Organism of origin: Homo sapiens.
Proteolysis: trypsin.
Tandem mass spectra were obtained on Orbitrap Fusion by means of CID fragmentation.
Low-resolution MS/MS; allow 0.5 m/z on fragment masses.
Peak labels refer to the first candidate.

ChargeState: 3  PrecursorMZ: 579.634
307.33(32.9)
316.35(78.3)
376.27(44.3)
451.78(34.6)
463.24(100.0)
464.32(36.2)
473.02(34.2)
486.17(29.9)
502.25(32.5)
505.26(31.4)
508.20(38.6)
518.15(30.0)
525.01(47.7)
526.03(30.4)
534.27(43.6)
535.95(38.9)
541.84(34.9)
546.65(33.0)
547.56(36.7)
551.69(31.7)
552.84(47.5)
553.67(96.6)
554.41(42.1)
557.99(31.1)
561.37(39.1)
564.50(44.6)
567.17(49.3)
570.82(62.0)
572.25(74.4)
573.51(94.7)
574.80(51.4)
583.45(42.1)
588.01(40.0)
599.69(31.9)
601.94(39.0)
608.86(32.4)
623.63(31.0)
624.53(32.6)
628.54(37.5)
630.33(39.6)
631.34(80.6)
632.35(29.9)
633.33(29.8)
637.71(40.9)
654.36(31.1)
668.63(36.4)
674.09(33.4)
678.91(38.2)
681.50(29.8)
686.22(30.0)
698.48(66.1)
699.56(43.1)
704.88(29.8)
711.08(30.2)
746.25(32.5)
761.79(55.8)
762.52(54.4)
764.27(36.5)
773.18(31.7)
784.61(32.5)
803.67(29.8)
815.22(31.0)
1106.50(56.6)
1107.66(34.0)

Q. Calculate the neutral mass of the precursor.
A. Neutral mass: 1735.880 Da; formula: (m/z − 1.00728) × 3.

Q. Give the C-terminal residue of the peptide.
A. The residue is lysine (K).

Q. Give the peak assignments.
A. y1+ at 376.27, y6++ at 451.78, y2+ at 463.24, y2+ iso1 at 464.32, y3+ at 534.27, b9++ at 553.67, y8++ at 574.80, y9++ at 624.53, y4+ at 631.34, y4+ iso1 at 632.35, b11++ at 637.71, b12++ at 681.50, y5+ at 746.25, y11++ at 761.79, y12-H2O++ or y12-NH3++ at 803.67, b9+ at 1106.50, b9+ iso1 at 1107.66

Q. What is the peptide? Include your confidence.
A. LTDC[Carbamidomethyl]VVM[Oxidation]RDPASK[TMT6plex] (high, 99%)

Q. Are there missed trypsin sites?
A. Number missed: 1, directly after R8.

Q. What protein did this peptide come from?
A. Heterogeneous nuclear ribonucleoproteins A2/B1 (HNRNPA2B1, P22626), residues 47 to 59.

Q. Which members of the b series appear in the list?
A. b9, b11 and b12.

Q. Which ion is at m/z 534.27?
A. The signal at m/z 534.27 corresponds to y3+, namely the last 3 residues (ASK), charge 1+.